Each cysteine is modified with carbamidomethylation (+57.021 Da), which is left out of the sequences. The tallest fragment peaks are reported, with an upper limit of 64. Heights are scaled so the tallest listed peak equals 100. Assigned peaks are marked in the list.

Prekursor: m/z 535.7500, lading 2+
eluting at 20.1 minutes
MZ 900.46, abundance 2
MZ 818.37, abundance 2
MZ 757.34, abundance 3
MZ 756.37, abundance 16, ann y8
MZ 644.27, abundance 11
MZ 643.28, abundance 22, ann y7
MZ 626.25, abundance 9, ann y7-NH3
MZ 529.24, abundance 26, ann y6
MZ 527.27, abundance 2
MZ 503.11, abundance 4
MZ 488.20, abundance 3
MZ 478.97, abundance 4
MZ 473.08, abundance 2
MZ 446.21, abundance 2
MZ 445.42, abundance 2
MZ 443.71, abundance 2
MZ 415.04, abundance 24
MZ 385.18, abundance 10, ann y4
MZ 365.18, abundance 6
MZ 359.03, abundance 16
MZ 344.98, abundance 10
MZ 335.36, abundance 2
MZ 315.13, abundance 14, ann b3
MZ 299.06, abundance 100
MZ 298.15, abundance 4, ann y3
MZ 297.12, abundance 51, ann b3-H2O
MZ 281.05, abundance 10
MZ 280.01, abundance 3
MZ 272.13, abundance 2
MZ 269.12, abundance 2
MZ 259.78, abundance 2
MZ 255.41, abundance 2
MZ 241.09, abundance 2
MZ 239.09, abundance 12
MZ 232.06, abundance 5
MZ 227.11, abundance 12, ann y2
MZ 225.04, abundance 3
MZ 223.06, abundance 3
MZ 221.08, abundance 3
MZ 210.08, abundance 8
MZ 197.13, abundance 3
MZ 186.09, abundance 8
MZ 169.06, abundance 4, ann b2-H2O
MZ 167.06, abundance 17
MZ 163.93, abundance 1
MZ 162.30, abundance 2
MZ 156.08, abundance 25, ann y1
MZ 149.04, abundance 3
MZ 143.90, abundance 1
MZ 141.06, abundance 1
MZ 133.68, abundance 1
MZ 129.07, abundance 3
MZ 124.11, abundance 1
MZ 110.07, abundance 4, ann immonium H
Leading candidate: EGQLNGSSAAH
Chance of being right: 90%
Modified residues: none
Explained intensity: 40%
Cleavages seen: 7 of 10
From protein: Protein FAM118B (FAM118B, Q9BPY3)
Protein positions: 333-343
Measured neutral mass: 1069.485 Da
Order taken from the database: E1-Q3, G6-S7

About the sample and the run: Biological source: Homo sapiens. How were the ions fragmented? By HCD.